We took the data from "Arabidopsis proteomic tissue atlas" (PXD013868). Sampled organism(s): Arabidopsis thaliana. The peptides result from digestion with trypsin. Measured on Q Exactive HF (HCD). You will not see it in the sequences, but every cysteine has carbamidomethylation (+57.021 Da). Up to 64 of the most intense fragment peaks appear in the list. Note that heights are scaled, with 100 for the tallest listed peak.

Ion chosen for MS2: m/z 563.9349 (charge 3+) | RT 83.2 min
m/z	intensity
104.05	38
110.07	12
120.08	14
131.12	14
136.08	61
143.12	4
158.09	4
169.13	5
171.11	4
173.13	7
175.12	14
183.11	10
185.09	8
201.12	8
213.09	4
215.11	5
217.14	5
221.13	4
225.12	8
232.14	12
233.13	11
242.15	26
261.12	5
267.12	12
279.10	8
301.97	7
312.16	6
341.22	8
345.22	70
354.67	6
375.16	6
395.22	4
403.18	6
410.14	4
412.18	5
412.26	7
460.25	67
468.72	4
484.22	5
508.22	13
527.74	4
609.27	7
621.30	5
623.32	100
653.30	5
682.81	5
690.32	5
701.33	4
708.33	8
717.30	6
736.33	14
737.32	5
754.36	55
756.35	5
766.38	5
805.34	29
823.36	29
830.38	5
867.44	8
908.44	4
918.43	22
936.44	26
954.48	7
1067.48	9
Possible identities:
1) DPTGHDISLMYDLGR (confidence 99%)
Mods: none
Molecular formula: C72H112N20O25S
Intensity explained: 78%
Cleavages seen: 10 of 14
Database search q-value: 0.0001
Identified fragments:
104.05: imm(M)
110.07: imm(H)
136.08: imm(Y)
143.12: int(LG-CO)
158.09: y_1-NH3
171.11: int(LG)
173.13: int(IS-CO)
175.12: y_1
183.11: int(IS-H2O)
185.09: a_2
201.12: int(IS)
213.09: b_2
215.11: y_2-NH3
232.14: y_2
279.10: int(YD)
312.16: y_5^2+
345.22: y_3
403.18: b_8-H2O^2+
410.14: int(MYD)
412.18: b_8^2+
460.25: y_4
468.72: b_9^2+
508.22: b_5
621.30: int(PTGHDI)
623.32: y_5
708.33: a_7
736.33: b_7
737.32: y_6-NH3
754.36: y_6
805.34: b_8-H2O
823.36: b_8
867.44: y_7
908.44: a_9
918.43: b_9-H2O
936.44: b_9
954.48: y_8
1067.48: b_10